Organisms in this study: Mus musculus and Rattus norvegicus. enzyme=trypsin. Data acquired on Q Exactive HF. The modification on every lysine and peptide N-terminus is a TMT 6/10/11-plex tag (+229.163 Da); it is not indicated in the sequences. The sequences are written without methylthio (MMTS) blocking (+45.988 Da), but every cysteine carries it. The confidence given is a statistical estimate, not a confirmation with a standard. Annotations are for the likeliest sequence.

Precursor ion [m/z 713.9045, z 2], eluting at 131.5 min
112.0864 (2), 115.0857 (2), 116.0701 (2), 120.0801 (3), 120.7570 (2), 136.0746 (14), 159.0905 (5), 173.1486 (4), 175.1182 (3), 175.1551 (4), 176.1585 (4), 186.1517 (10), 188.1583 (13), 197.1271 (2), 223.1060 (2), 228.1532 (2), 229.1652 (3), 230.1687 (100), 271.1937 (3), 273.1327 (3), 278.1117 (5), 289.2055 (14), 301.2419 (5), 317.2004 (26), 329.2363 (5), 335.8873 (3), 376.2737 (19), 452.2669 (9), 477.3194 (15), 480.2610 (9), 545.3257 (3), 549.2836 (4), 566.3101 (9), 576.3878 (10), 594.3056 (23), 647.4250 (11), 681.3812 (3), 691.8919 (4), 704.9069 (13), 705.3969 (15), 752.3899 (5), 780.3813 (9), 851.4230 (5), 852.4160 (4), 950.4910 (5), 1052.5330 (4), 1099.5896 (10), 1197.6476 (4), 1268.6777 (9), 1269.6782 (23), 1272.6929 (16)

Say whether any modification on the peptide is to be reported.
No, none to report.

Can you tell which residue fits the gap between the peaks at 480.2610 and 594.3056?
Measured gap 114.0446 versus residue mass 114.0429: a match to asparagine (N).

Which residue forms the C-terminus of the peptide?
Residue: lysine (K).

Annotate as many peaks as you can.
cleaved tag at 230.1687, b1 at 317.2004, b3 at 594.3056, y1 at 376.2737, precursor-17^2 at 705.3969, y2 at 477.3194, immonium Y at 136.0746, a1 at 289.2055, precursor-18^2 at 704.9069, y4 at 647.4250, y3 at 576.3878, b4 at 780.3813, a3 at 566.3101, a2 at 452.2669, b2 at 480.2610, immonium W at 159.0905, a4 at 752.3899, internal YN at 278.1117, b5 at 851.4230, b6 at 950.4910

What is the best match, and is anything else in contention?
SYNWAVTK (confident)

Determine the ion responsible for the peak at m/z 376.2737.
mz=376.2737; ion=y1; description=the last residue (K), charge 1+

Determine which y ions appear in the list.
y1, y2, y3 and y4.

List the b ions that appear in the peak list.
b1, b2, b3, b4, b5 and b6.

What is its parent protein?
Small ribosomal subunit protein mS26 (Mrps26, Q80ZS3, Mus musculus), residues 186 to 193 (shared; other genes: 1).